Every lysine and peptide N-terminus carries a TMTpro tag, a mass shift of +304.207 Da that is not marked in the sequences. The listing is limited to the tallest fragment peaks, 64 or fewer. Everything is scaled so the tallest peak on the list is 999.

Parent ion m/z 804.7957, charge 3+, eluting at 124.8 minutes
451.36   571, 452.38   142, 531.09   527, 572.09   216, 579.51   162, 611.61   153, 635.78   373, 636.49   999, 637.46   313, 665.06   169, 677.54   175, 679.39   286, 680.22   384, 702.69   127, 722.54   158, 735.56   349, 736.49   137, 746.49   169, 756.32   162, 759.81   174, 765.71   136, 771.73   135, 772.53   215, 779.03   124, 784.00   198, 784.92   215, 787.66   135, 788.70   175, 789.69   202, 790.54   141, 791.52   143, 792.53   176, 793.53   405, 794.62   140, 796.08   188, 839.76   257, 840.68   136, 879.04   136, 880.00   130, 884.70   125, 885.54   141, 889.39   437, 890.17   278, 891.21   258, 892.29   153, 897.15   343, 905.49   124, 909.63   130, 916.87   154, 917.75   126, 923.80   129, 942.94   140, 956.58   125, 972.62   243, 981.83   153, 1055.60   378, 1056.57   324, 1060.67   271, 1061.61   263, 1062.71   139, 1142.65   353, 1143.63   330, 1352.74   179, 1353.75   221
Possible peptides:
- NYLNFVSPLPDIVGQK, 99%
Modifications: only the fixed ones
Theoretical neutral mass: 2411.3710 Da
Matched intensity: 44%
Backbone bonds with an ion: 8 of 15
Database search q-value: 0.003
Precursor neutral mass: 2411.365 Da
Order not shown by the fragments: N1-F5, P8-L9, P10-I12
Assigned peaks: [(451.36, "y1"), (452.38, "y1+i"), (531.09, "y7(2+)"), (579.51, "y2"), (635.78, "y9(2+)"), (636.49, "y3"), (637.46, "y3+i"), (679.39, "y10(2+)"), (735.56, "y4"), (736.49, "y4+i"), (791.52, "b4-H2O"), (839.76, "b12(2+)"), (889.39, "b13(2+)"), (956.58, "b5"), (972.62, "b15-H2O(2+)"), (981.83, "b15(2+)"), (1055.60, "b6"), (1060.67, "y7"), (1142.65, "b7"), (1352.74, "b9")]

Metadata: The sample originates from Homo sapiens. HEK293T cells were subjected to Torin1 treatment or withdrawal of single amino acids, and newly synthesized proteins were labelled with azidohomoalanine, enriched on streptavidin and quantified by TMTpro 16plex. Proteolysis: trypsin. Acquired on Orbitrap Fusion Lumos with CID. Low-resolution MS/MS; allow 0.5 m/z on fragment masses.